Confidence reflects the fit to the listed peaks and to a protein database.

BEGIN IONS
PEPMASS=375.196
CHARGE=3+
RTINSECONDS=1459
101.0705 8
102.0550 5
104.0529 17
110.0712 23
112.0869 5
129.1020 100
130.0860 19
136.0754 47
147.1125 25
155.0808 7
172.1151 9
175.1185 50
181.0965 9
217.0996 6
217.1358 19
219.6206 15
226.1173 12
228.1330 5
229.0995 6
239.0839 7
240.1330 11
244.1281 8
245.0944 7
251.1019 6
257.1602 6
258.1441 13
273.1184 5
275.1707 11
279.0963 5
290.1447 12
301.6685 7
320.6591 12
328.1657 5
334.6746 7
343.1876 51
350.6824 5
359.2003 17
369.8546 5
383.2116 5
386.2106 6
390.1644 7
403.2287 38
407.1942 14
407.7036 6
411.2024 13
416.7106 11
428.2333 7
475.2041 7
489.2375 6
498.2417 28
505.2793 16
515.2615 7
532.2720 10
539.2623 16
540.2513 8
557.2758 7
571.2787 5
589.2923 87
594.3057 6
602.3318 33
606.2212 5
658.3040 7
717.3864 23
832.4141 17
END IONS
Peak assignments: 175.1185 y1 +R | 290.1447 y2 +D | 403.2287 y3 +L | 532.2720 y4 +E | 589.2923 y5 +G | 717.3864 y6 +K | 359.2003 y6++ | 832.4141 y7 +D | 416.7106 y7++ | 498.2417 y8++ +Y | 407.1942 b3 +KYD | 273.1184 y2-NH3 | 571.2787 y5-H2O | 350.6824 y6-NH3++ | 407.7036 y7-H2O++ | 489.2375 y8-H2O++ | 390.1644 b3-NH3 | 244.1281 internal DK | 251.1019 internal YD-CO | 279.0963 internal YD | 102.0550 imm. E | 112.0869 imm. R-NH3 | 136.0754 imm. Y
Sequence: KYDKGELDR (confidence 0.99)
Mods: none
Matched intensity: 42%
Bond coverage: 8 of 8
Taxon: Vibrio cholerae
Measured neutral mass: 1122.566 Da

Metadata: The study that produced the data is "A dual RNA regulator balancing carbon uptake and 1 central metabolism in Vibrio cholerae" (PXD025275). The origin of the sample is Vibrio cholerae O1 biovar El Tor str. N16961. Experimental condition: material: cell lysate immunoprecipitate; genotype: wild type with SPA-tagged vcdP over-expression plasmid; treatment: anti-FLAG pull-down; medium: LB; time: mid-log phase. The protein sample was treated with trypsin for digestion. Recorded with HCD fragmentation (instrument: Q Exactive Plus).